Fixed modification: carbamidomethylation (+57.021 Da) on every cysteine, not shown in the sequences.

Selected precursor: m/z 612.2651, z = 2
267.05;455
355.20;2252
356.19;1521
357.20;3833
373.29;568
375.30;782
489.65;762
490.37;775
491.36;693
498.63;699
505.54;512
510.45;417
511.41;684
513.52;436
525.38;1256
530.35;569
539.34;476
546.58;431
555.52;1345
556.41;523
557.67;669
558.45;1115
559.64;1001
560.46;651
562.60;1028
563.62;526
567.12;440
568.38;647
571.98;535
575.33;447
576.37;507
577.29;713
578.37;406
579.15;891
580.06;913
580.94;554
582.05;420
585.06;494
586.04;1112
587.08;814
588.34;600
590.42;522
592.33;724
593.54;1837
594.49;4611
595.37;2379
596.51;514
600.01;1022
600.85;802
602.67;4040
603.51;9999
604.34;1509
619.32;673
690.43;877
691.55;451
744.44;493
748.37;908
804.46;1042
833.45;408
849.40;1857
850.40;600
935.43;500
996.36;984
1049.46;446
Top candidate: LNM[Oxidation]TEEDAER
Confidence: firm
Formula: C47H78N14O22S
Calculated mass: 1222.5136 Da
Intensity explained: 29%
Backbone bonds with an ion: 5 of 9
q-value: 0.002
Residues whose order the peaks leave open: L1-N2, M3-T4, D7-E9
Fragment ions: 357.20 b3-H2O; 490.37 y4; 577.29 a5; 588.34 b5-NH3; 603.51 prec-H2O++; 619.32 y5; 748.37 y6; 849.40 y7 or b7; 996.36 y8; 1049.46 b9

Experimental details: In terms of species, the sample is from Magallana gigas. Experimental condition: material: gill mitochondria; extract: phosphoprotein-enriched mitochondrial proteins. Proteolysis: trypsin. MS2 resolution: low (0.5 m/z tolerance).